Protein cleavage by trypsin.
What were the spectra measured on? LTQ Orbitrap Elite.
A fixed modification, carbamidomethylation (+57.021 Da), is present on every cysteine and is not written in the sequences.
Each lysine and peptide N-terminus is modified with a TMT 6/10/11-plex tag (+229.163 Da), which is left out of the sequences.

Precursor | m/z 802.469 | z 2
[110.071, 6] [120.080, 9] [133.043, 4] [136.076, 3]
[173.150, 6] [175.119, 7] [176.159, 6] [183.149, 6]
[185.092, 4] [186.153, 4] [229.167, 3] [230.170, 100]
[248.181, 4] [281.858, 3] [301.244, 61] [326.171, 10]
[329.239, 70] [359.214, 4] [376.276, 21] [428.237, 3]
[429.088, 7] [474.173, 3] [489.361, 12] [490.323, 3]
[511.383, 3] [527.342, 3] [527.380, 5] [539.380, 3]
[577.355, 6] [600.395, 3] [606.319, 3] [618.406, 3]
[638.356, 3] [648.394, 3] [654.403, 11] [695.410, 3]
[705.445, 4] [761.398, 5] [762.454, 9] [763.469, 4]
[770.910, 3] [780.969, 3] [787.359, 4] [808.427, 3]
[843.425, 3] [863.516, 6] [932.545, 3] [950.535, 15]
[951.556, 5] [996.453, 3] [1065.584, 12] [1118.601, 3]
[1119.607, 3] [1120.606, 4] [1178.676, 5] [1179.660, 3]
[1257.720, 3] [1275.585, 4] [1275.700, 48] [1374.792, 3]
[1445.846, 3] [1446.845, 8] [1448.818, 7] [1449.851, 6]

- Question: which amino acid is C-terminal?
  Lysine (K)

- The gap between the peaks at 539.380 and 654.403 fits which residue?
  The gap amounts to 115.023; the matching residue is aspartate (D) at residue mass 115.027.

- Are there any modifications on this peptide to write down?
  No modification to report.

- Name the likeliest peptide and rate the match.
    VPLDSTGSELK - confident

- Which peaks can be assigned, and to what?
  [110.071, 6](unassigned) [120.080, 9](unassigned) [133.043, 4](unassigned) [136.076, 3](unassigned)
[173.150, 6](unassigned) [175.119, 7](unassigned) [176.159, 6](unassigned) [183.149, 6](unassigned)
[185.092, 4](unassigned) [186.153, 4](unassigned) [229.167, 3](unassigned) [230.170, 100](tag ion)
[248.181, 4](unassigned) [281.858, 3](unassigned) [301.244, 61](a1) [326.171, 10](internal-PLD)
[329.239, 70](b1) [359.214, 4](unassigned) [376.276, 21](y1) [428.237, 3](unassigned)
[429.088, 7](unassigned) [474.173, 3](unassigned) [489.361, 12](y2) [490.323, 3](unassigned)
[511.383, 3](a3) [527.342, 3](unassigned) [527.380, 5](unassigned) [539.380, 3](b3)
[577.355, 6](unassigned) [600.395, 3](y3-18) [606.319, 3](unassigned) [618.406, 3](y3)
[638.356, 3](y10^2+) [648.394, 3](unassigned) [654.403, 11](b4) [695.410, 3](unassigned)
[705.445, 4](y4) [761.398, 5](unassigned) [762.454, 9](y5) [763.469, 4](unassigned)
[770.910, 3](unassigned) [780.969, 3](unassigned) [787.359, 4](unassigned) [808.427, 3](unassigned)
[843.425, 3](unassigned) [863.516, 6](y6) [932.545, 3](unassigned) [950.535, 15](y7)
[951.556, 5](unassigned) [996.453, 3](unassigned) [1065.584, 12](unassigned) [1118.601, 3](unassigned)
[1119.607, 3](unassigned) [1120.606, 4](unassigned) [1178.676, 5](unassigned) [1179.660, 3](unassigned)
[1257.720, 3](unassigned) [1275.585, 4](unassigned) [1275.700, 48](y10) [1374.792, 3](unassigned)
[1445.846, 3](unassigned) [1446.845, 8](unassigned) [1448.818, 7](unassigned) [1449.851, 6](unassigned)

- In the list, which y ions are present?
  y1, y2, y3, y4, y5, y6, y7 and y10.